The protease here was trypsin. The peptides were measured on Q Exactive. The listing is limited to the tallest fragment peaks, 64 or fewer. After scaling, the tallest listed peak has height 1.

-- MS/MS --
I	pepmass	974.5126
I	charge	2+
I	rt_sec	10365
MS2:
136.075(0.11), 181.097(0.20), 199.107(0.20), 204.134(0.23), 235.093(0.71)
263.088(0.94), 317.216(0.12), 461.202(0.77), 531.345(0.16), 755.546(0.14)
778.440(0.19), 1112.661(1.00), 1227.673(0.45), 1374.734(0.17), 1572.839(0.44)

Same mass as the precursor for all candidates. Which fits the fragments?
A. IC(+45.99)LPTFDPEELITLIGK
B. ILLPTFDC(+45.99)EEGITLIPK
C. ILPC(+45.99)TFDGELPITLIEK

A, IC(+45.99)LPTFDPEELITLIGK.

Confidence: very high, 99%
Fragment assignments: 1112.661 = y10; 263.088 = b2; 461.202 = internal-PTFD; 235.093 = a2; 1227.673 = y11; 1572.839 = y14; 204.134 = y2; 181.097 = internal-PT-H2O; 199.107 = internal-PT; 1374.734 = y12; 531.345 = y5; 317.216 = y3